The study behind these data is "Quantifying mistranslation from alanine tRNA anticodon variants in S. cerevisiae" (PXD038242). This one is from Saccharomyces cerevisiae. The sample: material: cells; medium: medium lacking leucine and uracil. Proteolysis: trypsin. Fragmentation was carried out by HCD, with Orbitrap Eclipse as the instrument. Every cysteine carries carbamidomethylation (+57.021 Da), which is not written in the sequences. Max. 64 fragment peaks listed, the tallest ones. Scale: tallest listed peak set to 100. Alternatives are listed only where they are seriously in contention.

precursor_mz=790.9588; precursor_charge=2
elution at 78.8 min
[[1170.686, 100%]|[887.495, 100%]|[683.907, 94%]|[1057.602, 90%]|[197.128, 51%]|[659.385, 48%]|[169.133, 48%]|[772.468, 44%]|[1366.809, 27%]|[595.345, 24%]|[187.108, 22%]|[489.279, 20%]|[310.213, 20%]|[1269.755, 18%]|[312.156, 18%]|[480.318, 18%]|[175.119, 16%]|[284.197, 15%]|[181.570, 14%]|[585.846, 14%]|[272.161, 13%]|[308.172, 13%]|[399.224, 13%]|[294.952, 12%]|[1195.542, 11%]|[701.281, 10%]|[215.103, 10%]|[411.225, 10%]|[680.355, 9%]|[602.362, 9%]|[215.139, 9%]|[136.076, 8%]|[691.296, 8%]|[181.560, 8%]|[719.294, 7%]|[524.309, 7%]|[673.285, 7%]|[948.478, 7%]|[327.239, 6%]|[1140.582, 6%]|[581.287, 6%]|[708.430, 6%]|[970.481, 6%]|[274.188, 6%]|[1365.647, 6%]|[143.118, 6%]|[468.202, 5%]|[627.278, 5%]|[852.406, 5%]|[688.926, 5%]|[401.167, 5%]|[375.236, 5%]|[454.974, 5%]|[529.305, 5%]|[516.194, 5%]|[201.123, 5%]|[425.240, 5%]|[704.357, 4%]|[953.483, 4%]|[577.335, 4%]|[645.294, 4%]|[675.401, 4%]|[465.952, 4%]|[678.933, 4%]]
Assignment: DVPVLK[Acetyl]DLGINTVR
Estimated probability: 0.99
Modified residues: acetylation on K6
Molecular formula: C70H121N19O22
Monoisotopic mass: 1579.8934 Da
Intensity explained: 79%
Bonds covered: 12 of 13
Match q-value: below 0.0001
Precursor neutral mass: 1579.903 Da
Stretches of unproven order: D1-V2
Fragment matches: y1 at 175.12 | y2 at 274.19 | y3 at 375.24 | y4 at 489.28 | y5 at 602.36 | y6 at 659.39 | y7 at 772.47 | y8 at 887.50 | y9 at 1057.60 | y9^2+ at 529.31 | y10 at 1170.69 | y10^2+ at 585.85 | y11 at 1269.76 | y12 at 1366.81 | y12^2+ at 683.91 | b2 at 215.10 | b3 at 312.16 | b4 at 411.23 | b5 at 524.31 | y10-17^2+ at 577.34 | y12-17^2+ at 675.40 | a2 at 187.11 | int. VP-28 at 169.13 | int. VP at 197.13 | int. TV at 201.12 | int. LK[Acetyl] at 284.20 | int. PVL at 310.21 | int. LK[Acetyl]D at 399.22 | int. PVLK[Acetyl] at 480.32 | int. PVLK[Acetyl]D at 595.35 | int. PVLK[Acetyl]DL at 708.43 | immonium K(ac) at 143.12